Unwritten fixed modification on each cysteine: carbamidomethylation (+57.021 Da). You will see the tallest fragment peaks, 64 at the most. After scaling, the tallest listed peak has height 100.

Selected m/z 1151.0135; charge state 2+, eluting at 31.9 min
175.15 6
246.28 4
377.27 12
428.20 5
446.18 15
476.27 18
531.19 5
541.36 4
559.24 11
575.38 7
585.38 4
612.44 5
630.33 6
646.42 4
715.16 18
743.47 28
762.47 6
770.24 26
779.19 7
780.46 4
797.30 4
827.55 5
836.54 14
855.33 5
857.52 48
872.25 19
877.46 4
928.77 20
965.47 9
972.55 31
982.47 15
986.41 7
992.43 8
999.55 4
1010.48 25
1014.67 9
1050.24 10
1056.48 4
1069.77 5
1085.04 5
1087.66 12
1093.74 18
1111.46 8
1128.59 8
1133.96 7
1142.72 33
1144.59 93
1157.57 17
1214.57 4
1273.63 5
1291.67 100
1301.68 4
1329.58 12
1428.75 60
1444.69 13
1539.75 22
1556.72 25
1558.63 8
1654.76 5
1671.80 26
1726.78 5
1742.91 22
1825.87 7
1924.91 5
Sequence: DSAGDIADQHFGDDNPAVVMAR
Probability: 99%
Mods: none
Formula: C95H145N29O36S
Intensity explained: 85%
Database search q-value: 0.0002
Precursor neutral mass: 2300.012 Da
Ion assignments: 246.28 = y2 | 377.27 = y3 | 428.20 = b5-H2O | 446.18 = b5 | 476.27 = y4 | 531.19 = a6 | 541.36 = b6-H2O | 559.24 = b6 | 575.38 = y5 | 612.44 = b7-H2O | 630.33 = b7 | 646.42 = y6 | 715.16 = y13 2+ | 743.47 = y7 | 779.19 = y14 2+ | 827.55 = y15-H2O 2+ | 836.54 = y15 2+ | 855.33 = b9-H2O | 857.52 = y8 | 872.25 = y16 2+ | 928.77 = y17 2+ | 972.55 = y9 | 982.47 = a10 | 992.43 = b10-H2O | 1010.48 = b10 | 1014.67 = y19 2+ | 1050.24 = y20 2+ | 1087.66 = y10 | 1093.74 = y21 2+ | 1144.59 = y11 | 1157.57 = b11 | 1214.57 = b12 | 1273.63 = y12-H2O | 1291.67 = y12 | 1301.68 = a13 | 1329.58 = b13 | 1428.75 = y13 | 1444.69 = b14 | 1539.75 = y14-NH3 | 1556.72 = y14 | 1558.63 = b15 | 1654.76 = y15-NH3 | 1671.80 = y15 | 1726.78 = b17 | 1742.91 = y16 | 1825.87 = b18 | 1924.91 = b19

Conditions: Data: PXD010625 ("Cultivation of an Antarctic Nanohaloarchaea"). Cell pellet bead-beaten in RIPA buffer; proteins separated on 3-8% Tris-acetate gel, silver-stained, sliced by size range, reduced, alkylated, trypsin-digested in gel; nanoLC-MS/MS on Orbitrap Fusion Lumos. Sample conditions: run type: fraction series; organism: Candidatus Nanohaloarchaeum antarcticus with Halorubrum lacusprofundi (enrichment co-culture); material: cells (whole cell protein extract); extract: SDS-PAGE gel slice, in-gel trypsin digest; fraction: gel slice 95-175 kDa. The protease used was trypsin. The instrument was Orbitrap Fusion Lumos. Fragments were measured at unit resolution, so match them within 0.5 m/z.